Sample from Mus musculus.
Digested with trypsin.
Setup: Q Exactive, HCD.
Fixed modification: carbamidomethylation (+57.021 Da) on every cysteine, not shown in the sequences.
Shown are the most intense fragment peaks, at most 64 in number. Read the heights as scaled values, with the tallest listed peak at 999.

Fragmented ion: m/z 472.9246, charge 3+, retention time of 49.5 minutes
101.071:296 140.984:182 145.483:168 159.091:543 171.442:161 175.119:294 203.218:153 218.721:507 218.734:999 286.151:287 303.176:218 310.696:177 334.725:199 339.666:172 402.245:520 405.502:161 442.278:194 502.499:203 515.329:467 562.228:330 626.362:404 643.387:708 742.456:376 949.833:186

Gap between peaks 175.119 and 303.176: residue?
Between the peaks lies a gap of 128.057, matching glutamine (Q), for which the residue mass is 128.059.

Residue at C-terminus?
That is arginine (R).

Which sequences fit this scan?
MNTQSIVQLVQR - 99%

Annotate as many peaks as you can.
101.071	immonium Q
175.119	y1
286.151	y2-NH3
303.176	y2
402.245	y3
515.329	y4
562.228	b5
626.362	y5-NH3
643.387	y5
742.456	y6

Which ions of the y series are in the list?
y1, y2, y3, y4, y5 and y6.

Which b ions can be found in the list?
b5.

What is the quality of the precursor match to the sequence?
m/z calculated: 472.9258. Resulting error: -2.5 ppm.